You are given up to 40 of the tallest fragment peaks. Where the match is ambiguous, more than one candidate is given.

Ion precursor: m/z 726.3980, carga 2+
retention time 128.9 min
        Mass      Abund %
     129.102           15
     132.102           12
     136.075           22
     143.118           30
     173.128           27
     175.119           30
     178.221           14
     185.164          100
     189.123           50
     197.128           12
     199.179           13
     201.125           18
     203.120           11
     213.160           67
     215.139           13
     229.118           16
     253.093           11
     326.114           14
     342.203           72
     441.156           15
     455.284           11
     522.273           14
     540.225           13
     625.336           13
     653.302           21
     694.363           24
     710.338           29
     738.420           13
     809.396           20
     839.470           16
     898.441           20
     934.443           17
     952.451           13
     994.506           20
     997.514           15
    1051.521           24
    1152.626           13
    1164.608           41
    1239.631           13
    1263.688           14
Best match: LVEIVGMHDLGVGI (confidence 99%)
Formula: C65H110N16O19S
Calculated mass: 1450.7854 Da
Mass error: -2.7 ppm
Backbone bonds with an ion: 8 of 13
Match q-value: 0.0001
From protein: Very long-chain specific acyl-CoA dehydrogenase, mitochondrial (ACADVL, P49748)
Residues: 163-176
Neutral mass: 1450.781 Da
Peptide ends: one end was not made by the enzyme
Order taken from the database: L1-V2, G6-D9, L10-G11
Interpreted peaks: y1 +I 132.10, y2 +G 189.12, y9 898.44, y10 +V 997.51, y12 +EI 1239.63, b2 +LV 213.16, b3 +E 342.20, b4 +I 455.28, b9 994.51, b11 +LG 1164.61, b12 +V 1263.69, a2 185.16, int(VE-CO) 201.13, int(VE) 229.12, int(HD) 253.09, int(GMHD) 441.16

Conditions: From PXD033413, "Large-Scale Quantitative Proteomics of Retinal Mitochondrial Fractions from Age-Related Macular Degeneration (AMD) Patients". Species sampled: Homo sapiens. Recorded for this sample: material: retinal pigment epithelium, organelle-enriched fraction; clinical group: early AMD (Minnesota Grading System stage 2). Protein cleavage by trypsin. The mass spectrometer used for acquisition was Orbitrap Fusion Lumos.